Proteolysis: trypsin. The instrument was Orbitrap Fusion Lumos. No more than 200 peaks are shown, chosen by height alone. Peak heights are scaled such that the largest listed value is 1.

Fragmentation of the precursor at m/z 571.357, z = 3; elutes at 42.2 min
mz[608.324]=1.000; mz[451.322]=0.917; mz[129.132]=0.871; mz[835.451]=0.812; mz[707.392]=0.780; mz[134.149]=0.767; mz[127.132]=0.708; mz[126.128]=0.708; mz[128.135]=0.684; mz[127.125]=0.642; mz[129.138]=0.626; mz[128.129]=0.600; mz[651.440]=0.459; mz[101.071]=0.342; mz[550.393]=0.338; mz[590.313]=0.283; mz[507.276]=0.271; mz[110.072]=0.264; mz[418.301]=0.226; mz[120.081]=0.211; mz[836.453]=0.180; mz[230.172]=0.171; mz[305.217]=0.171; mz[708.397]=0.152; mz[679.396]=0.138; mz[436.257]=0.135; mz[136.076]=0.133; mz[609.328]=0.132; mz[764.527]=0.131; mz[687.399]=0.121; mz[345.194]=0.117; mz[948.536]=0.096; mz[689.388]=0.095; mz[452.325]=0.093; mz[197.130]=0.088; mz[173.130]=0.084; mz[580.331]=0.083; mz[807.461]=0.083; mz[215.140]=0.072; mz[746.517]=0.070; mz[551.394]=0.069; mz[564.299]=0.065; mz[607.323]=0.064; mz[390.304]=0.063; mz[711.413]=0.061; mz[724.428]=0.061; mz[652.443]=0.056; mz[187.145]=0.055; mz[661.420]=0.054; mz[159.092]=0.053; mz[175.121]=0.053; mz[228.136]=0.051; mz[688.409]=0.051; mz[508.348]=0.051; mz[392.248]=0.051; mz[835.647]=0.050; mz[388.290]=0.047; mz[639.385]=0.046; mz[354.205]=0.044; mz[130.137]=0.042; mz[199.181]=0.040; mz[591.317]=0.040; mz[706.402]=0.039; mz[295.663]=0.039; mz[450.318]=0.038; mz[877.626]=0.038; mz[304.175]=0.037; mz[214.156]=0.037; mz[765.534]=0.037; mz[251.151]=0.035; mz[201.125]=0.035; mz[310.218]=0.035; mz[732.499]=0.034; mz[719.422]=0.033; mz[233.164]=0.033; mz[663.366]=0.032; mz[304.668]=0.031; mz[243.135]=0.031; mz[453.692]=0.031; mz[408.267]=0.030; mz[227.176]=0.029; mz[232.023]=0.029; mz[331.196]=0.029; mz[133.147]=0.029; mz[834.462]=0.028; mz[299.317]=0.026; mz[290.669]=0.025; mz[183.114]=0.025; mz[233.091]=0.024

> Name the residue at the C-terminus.
Lysine (K)

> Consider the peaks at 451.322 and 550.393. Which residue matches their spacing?
Measured gap 99.071 versus residue mass 99.068: a match to valine (V).

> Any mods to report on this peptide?
Yes - a TMTpro tag on the N-terminus and a TMTpro tag on K10.

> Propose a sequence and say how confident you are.
1. (tmtpro)-SDTVQLLTVK(tmtpro) (confidence 99%)

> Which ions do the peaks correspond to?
[(101.07, "imm. Q"), (126.13, "reporter ion"), (127.13, "reporter ion"), (127.13, "reporter ion"), (128.13, "reporter ion"), (128.14, "reporter ion"), (129.13, "reporter ion"), (129.14, "reporter ion"), (130.14, "reporter ion"), (133.15, "reporter ion"), (134.15, "reporter ion"), (173.13, "internal-TV-CO"), (183.11, "internal-TV-H2O"), (187.15, "internal-LT-CO"), (197.13, "internal-LT-H2O"), (199.18, "internal-LL-CO"), (201.13, "internal-TV"), (215.14, "internal-LT"), (227.18, "internal-LL"), (228.14, "internal-VQ"), (305.22, "intact tag"), (392.25, "b1"), (451.32, "y1"), (452.33, "y1 isotope"), (507.28, "b2"), (550.39, "y2"), (551.39, "y2 isotope"), (580.33, "a3"), (590.31, "b3-H2O"), (591.32, "b3-H2O isotope"), (608.32, "b3"), (609.33, "b3 isotope"), (651.44, "y3"), (652.44, "y3 isotope"), (679.40, "a4"), (689.39, "b4-H2O"), (707.39, "b4"), (708.40, "b4 isotope"), (746.52, "y4-H2O"), (764.53, "y4"), (765.53, "y4 isotope"), (807.46, "a5"), (835.45, "b5"), (836.45, "b5 isotope"), (948.54, "b6")]

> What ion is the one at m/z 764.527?
The ion y4 accounts for m/z 764.527: the last 4 residues (LTVK), charge 1+.